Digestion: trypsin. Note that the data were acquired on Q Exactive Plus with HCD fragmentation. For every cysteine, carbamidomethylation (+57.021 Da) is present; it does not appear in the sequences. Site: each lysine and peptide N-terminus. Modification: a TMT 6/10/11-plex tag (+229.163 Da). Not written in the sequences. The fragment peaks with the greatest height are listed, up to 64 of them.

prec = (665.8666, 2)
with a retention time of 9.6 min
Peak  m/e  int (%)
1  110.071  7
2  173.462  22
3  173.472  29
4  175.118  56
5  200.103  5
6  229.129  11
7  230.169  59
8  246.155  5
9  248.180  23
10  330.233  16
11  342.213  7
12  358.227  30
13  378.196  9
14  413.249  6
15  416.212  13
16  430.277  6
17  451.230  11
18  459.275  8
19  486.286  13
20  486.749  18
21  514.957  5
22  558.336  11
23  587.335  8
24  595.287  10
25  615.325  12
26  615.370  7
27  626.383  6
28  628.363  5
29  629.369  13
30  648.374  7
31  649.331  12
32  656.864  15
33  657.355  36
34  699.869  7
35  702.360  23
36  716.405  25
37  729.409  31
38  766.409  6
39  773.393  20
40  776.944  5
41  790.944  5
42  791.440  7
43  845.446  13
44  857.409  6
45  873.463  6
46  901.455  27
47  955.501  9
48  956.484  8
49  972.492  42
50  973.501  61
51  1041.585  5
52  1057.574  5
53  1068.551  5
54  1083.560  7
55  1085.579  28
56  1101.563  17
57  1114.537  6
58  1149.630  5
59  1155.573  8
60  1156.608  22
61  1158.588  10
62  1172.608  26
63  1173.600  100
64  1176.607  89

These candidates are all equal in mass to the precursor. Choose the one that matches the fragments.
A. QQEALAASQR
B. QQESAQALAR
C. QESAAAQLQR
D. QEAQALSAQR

Choice B, QQESAQALAR. How many b and y ions match? 8 for A, 17 for B, 4 for C and 4 for D.

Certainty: 0.99
Fragment ions: 175.118 y1, 200.103 int(AQ), 229.129 y2-NH3, 230.169 whole tag, 246.155 y2, 330.233 a1, 342.213 y3-NH3, 358.227 b1, 413.249 y4-NH3, 430.277 y4, 486.286 b2, 558.336 y5, 587.335 a3, 615.325 b3, 629.369 y6, 656.864 prec-H2O++, 657.355 prec-NH3++, 702.360 b4, 716.405 y7, 773.393 b5, 845.446 y8, 873.463 a6, 901.455 b6, 955.501 y9-H2O, 956.484 y9-NH3, 972.492 b7, 973.501 y9, 1057.574 a8, 1068.551 b8-NH3, 1085.579 b8, 1156.608 b9